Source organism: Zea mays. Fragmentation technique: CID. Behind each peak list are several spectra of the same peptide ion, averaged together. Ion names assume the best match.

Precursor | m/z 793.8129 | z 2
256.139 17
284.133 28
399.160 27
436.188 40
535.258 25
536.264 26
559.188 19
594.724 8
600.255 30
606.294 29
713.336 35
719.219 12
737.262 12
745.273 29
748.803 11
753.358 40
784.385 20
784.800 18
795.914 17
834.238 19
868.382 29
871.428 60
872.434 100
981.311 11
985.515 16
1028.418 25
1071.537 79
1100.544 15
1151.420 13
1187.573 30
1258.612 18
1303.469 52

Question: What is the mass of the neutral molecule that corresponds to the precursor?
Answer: 1585.611 Da, the result of (m/z minus 1.00728) times 2.

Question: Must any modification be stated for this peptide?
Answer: Yes. Modification(s): carbamidomethylation on C4, carbamidomethylation on C5 and carbamidomethylation on C10.

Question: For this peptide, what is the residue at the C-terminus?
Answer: Arginine (R)

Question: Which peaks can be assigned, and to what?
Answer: 436.19 is y3 +C[Carbamidomethyl]TR, 535.26 is y4 +V, 606.29 is y5 +A, 753.36 is y6 +F, 868.38 is y7 +D, 1028.42 is y8 +C[Carbamidomethyl], 594.72 is y9^2 +C[Carbamidomethyl], 1303.47 is y10 +D, 745.27 is y11^2 +W, 284.13 is b2 +PW, 399.16 is b3 +D, 559.19 is b4 +C[Carbamidomethyl], 719.22 is b5 +C[Carbamidomethyl], 834.24 is b6 +D, 981.31 is b7 +F, 1151.42 is b9 +AV, 256.14 is a2, 784.80 is prec-H2O^2

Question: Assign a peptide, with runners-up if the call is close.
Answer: PWDC[Carbamidomethyl]C[Carbamidomethyl]DFAVC[Carbamidomethyl]TR
Probability: 0.99
Runners-up: none close

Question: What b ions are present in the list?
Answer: b2, b3, b4, b5, b6, b7 and b9.